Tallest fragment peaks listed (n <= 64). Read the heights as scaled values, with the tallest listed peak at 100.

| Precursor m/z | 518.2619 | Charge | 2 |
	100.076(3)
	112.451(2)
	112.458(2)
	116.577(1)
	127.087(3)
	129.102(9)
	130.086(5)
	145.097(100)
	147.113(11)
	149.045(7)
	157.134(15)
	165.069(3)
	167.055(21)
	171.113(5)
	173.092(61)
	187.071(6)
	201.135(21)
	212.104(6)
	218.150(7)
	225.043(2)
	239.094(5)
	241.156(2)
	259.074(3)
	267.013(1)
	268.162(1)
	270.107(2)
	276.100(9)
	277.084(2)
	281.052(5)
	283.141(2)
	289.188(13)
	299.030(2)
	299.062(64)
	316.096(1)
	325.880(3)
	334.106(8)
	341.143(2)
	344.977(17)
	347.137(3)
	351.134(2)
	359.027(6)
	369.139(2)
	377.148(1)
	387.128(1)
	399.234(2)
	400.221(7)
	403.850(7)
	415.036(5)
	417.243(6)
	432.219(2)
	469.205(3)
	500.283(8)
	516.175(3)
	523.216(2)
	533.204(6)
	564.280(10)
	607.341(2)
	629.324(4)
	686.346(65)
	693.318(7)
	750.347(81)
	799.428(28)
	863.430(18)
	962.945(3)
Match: TAIGEM[+15.9949]QAAK
Confidence: secure
Other possibilities: none
Chemical formula: C42H74N12O16S
Monoisotopic mass: 1034.5066 Da
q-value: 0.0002
Residues whose order the peaks leave open: T1-A2
Assignments: 147.113 -> y1, 218.150 -> y2, 289.188 -> y3, 417.243 -> y4, 564.280 -> y5, 693.318 -> y6, 750.347 -> y7, 863.430 -> y8, 432.219 -> y8 2+, 173.092 -> b2, 129.102 -> y1-H2O, 130.086 -> y1-NH3, 399.234 -> y4-H2O, 400.221 -> y4-NH3, 500.283 -> y5-CH4SO, 629.324 -> y6-CH4SO, 686.346 -> y7-CH4SO, 799.428 -> y8-CH4SO, 268.162 -> b3-H2O, 145.097 -> a2, 171.113 -> internal-IG, 187.071 -> internal-GE, 259.074 -> internal-EM[+15.9949]-H2O, 276.100 -> internal-M[+15.9949]Q, 277.084 -> internal-EM[+15.9949], 316.096 -> internal-GEM[+15.9949]-H2O, 334.106 -> internal-GEM[+15.9949], 347.137 -> internal-M[+15.9949]QA

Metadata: Recorded for this sample: organism: Treponema pedis; material: cell pellet. Enzymatic digestion was performed using trypsin. The instrument used was Q Exactive.